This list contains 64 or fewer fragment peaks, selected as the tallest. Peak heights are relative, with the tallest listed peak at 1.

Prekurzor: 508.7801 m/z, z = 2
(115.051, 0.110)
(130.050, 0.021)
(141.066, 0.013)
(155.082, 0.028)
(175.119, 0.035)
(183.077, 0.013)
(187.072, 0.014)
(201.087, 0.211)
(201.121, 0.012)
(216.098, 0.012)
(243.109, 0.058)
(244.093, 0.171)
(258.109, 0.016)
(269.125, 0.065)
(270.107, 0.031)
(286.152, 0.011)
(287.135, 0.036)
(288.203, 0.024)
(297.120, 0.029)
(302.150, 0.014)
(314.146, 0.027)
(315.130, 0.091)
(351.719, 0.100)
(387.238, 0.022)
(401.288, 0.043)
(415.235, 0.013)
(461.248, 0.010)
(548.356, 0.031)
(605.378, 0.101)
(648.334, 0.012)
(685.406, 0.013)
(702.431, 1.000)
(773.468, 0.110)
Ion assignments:
175.119 → y1 +R
288.203 → y2 +L
401.288 → y3 +L
548.356 → y4 +F
605.378 → y5 +G
702.431 → y6 +P
351.719 → y6++
773.468 → y7 +A
387.238 → y7++
115.051 → b2 +GG
244.093 → b3 +Q[+0.9840]
315.130 → b4 +A
685.406 → y6-NH3
297.120 → b4-H2O
216.098 → a3
287.135 → a4
155.082 → internal PG
187.072 → internal GQ[+0.9840]
201.087 → internal Q[+0.9840]A
258.109 → internal GQ[+0.9840]A
302.150 → internal PGF
415.235 → internal PGFL
Proposed peptides: {"GGQ[+0.9840]APGFLLR": "99%"}
Modifications: deamidation on Q3
Formula: C46H73N13O13
Calculated monoisotopic mass: 1015.5451 Da
Precursor mass error: +0.6 ppm
Share of listed intensity explained: 89%
Source protein: Chromodomain-helicase-DNA-binding protein 1-like (CHD1L, Q86WJ1)
Organism: Homo sapiens
Observed mass: 1015.546 Da
Stretches of unproven order: none

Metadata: Derived from Homo sapiens. Digestion enzyme: trypsin. The fragmentation method was HCD.